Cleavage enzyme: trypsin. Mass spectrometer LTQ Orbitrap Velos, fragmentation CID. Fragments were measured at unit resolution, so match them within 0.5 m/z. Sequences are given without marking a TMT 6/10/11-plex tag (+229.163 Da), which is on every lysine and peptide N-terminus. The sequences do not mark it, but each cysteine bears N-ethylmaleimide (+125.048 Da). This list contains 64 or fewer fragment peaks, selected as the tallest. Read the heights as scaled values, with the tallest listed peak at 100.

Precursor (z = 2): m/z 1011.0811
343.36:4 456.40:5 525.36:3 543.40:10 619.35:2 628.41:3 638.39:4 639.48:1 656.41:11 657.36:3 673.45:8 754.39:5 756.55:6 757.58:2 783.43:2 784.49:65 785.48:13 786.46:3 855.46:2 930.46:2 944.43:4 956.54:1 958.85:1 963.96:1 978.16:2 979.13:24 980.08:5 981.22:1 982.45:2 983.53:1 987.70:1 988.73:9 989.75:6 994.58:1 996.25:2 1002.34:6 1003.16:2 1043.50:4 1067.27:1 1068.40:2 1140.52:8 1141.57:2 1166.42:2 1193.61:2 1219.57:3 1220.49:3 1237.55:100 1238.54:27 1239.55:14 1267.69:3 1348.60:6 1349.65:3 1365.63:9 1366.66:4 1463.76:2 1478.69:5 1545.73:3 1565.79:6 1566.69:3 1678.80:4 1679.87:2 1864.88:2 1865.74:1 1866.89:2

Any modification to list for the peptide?
No, none.

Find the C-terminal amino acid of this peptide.
Arginine, R.

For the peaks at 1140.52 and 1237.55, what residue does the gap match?
For a gap of 97.03, the match is proline (P), with residue mass 97.05.

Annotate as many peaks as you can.
456.40 -> b2, 525.36 -> b3-H2O, 543.40 -> b3, 628.41 -> a4, 638.39 -> b4-H2O, 639.48 -> b4-H2O isotope, 656.41 -> b4, 657.36 -> y6, 754.39 -> y7, 756.55 -> a5, 783.43 -> y15++, 784.49 -> b5, 785.48 -> b5 isotope, 1043.50 -> y10, 1140.52 -> y11, 1141.57 -> y11 isotope, 1219.57 -> y12-H2O, 1237.55 -> y12, 1238.54 -> y12 isotope, 1267.69 -> b10, 1348.60 -> y13-NH3, 1349.65 -> y13-NH3 isotope, 1365.63 -> y13, 1366.66 -> y13 isotope, 1478.69 -> y14, 1565.79 -> y15, 1566.69 -> y15 isotope

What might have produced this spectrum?
LLSLQPPGMTPVSQAPR, probability 99%

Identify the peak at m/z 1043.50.
You are looking at y10 at m/z 1043.50, which corresponds to the last 10 residues (GMTPVSQAPR), charge 1+.